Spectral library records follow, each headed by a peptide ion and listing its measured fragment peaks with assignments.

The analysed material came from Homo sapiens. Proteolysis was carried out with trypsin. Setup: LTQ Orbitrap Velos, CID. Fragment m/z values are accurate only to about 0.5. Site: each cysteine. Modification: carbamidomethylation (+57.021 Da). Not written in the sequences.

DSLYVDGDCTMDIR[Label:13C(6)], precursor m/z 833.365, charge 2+
294.32 84 y2
298.16 90 b3-H2O
316.25 55 b3
370.40 17
378.22 52
409.31 68 y3
451.24 30 a4
461.28 40 b4-H2O
462.27 19
479.20 128 b4
480.19 28 b4 M+1
540.17 44 y4
550.16 44
560.27 43 b5-H2O
561.33 22
578.23 120 b5
579.28 31 b5 M+1
641.33 71 y5
667.17 18
675.68 72
676.37 56
693.36 30 b6
719.66 20
732.18 49
732.86 51
749.64 22
750.35 38 b7
762.15 21
770.93 20
779.04 20
786.70 27
787.55 18
799.64 29
800.49 23
801.40 202 y6
802.44 49 y6 M+1
865.41 28 b8
916.33 114 y7
917.40 33 y7 M+1
972.30 26
973.36 434 y8
974.31 119 y8 M+1
1012.59 21
1025.36 17 b9
1026.40 21
1070.43 31 y9-H2O
1071.38 29
1073.46 20
1087.28 58
1088.39 999 y9
1089.36 351 y9 M+1
1090.35 24
1169.50 21 y10-H2O
1170.41 24 y10-NH3
1186.42 25
1187.43 442 y10
1188.42 165 y10 M+1
1257.48 65 b11
1350.53 135 y11
1351.47 56 y11 M+1
1372.50 26 b12
1373.41 20 b12 M+1
1485.61 37 b13
1486.70 43
Est. probability: 99%